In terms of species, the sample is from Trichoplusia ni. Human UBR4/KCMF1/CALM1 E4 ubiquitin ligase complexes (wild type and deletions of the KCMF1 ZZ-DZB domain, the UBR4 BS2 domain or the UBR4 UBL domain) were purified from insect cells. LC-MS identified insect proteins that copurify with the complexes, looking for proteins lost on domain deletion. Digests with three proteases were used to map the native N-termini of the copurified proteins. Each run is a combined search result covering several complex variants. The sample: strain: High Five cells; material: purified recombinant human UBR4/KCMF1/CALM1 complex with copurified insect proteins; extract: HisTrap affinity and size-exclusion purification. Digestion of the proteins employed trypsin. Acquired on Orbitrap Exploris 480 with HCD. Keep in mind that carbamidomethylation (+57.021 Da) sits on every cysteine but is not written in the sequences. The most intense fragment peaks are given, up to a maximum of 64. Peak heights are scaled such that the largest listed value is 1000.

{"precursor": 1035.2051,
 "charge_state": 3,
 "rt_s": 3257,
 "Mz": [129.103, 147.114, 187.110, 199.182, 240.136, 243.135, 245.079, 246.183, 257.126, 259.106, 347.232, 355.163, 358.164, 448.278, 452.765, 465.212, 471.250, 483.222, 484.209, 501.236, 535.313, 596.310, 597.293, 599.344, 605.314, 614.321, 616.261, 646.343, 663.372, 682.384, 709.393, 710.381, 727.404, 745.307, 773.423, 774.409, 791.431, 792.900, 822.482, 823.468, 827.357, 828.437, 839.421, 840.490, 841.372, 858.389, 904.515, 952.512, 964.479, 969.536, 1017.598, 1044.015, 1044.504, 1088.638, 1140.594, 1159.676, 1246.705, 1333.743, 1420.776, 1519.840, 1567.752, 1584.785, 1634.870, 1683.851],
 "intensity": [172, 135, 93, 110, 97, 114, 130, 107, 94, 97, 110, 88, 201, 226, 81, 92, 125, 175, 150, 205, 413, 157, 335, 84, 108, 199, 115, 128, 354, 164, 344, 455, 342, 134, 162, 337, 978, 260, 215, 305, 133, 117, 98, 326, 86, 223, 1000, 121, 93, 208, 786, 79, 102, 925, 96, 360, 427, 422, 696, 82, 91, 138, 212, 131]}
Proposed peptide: QKDELIIEGNSLEDVSSSAALIQQSTTVK
Confidence: firm, 99%
Modified residues: none; Chemical formula: C131H223N35O51; Share of listed intensity explained: 90%; Protein: Large ribosomal subunit protein uL6 (LOC113497792, A0A7E5VYY3); Order not fixed by the main ion series: Q1-E4, G9-N10, S11-E13
Fragment assignments:
129.103: y1-H2O
147.114: y1
187.110: internal VS
240.136: b2-NH3
243.135: internal EL
245.079: internal DE
246.183: y2
257.126: internal QQ
259.106: internal GNS
347.232: y3
355.163: b3-NH3
358.164: internal DEL
448.278: y4
452.765: y8 2+
471.250: internal DELI
483.222: b4-H2O
484.209: b4-NH3
501.236: b4
535.313: y5
596.310: b5-H2O
597.293: b5-NH3
605.314: b11-H2O 2+
614.321: b5
646.343: y6-NH3
663.372: y6
709.393: b6-H2O
710.381: b6-NH3
727.404: b6
773.423: y7-H2O
774.409: y7-NH3
791.431: y7
792.900: b14 2+
822.482: b7-H2O
823.468: b7-NH3
840.490: b7
904.515: y8
952.512: b8-NH3
964.479: b18-NH3 2+
969.536: b8
1017.598: y9
1044.015: b20 2+
1088.638: y10
1140.594: b10
1159.676: y11
1246.705: y12
1333.743: y13
1420.776: y14
1519.840: y15
1567.752: b14-NH3
1584.785: b14
1634.870: y16
1683.851: b15